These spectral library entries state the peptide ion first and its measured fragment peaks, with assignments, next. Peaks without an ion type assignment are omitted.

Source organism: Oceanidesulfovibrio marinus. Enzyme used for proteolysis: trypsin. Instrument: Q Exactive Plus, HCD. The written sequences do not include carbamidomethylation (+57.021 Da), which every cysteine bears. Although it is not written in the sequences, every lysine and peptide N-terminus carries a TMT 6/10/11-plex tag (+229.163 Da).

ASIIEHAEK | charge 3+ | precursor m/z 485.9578
• 102.055[70] Imm-E
• 110.072[999] Imm-H
• 209.104[68] internal-HA
• 230.170[311] intact tag
• 267.109[62] internal-EH
• 357.211[343] y4++
• 376.276[413] y1
• 388.239[109] b2
• 440.759[299] b6++
• 473.327[69] a3
• 476.277[137] b7++
• 501.324[200] b3
• 505.318[497] y2
• 576.356[705] y3
• 614.408[148] b4
• 713.415[151] y4
• 715.457[61] a5
• 743.451[384] b5
• 842.460[60] y5
Probability correct: 99%

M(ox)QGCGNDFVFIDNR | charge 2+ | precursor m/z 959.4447
• 120.081[30] Imm-F
• 175.119[65] y1
• 230.170[68] intact tag
• 272.135[54] y2-NH3
• 289.161[510] y2
• 377.204[36] b1
• 387.161[16] y3-NH3
• 404.188[37] y3
• 441.264[29] b2-CH4SO
• 517.271[18] y4
• 658.316[14] b4-CH4SO
• 664.341[37] y5
• 910.478[93] y7
• 927.443[999] prec-CH4SO++
• 944.408[80] b7-CH4SO
• 950.935[19] prec-NH3++
• 951.433[26] prec-NH3++ 13C
• 1008.404[31] b7
• 1091.476[18] b8-CH4SO
• 1190.542[27] b9-CH4SO
• 1196.566[13] y10
• 1254.540[15] b9
• 1337.610[15] b10-CH4SO
• 1413.617[19] y12
• 1541.675[14] y13
• 1565.724[66] b12-CH4SO
• 1629.719[21] b12
Probability correct: 99%

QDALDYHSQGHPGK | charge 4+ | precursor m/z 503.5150
• 110.071[530] Imm-H
• 136.075[181] Imm-Y
• 230.170[90] intact tag
• 265.678[999] y3++
• 301.129[75] internal-YH
• 376.275[120] y1
• 410.177[70] internal-HSQG
• 413.885[106] y9+++
• 433.296[462] y2
• 470.263[181] y7++
• 473.255[170] b2
• 530.349[426] y3
• 538.793[93] y8++
• 544.292[177] b3
• 580.282[42] b8++
• 635.305[40] b9-H2O++
• 657.376[47] b4
• 672.822[128] b10++
• 741.351[39] b11++
• 772.403[358] b5
• 935.465[84] b6
Probability correct: 99%

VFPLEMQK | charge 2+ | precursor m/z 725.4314
• 120.081[81] Imm-F
• 230.170[999] intact tag
• 301.243[359] a1
• 329.238[947] b1
• 376.275[391] y1
• 448.310[110] a2
• 476.306[709] b2
• 504.333[148] y2
• 561.314[127] y7++
• 635.374[227] y3
• 764.415[91] y4
• 815.486[105] b5
• 974.554[621] y6
• 1121.623[396] y7
Probability correct: 99%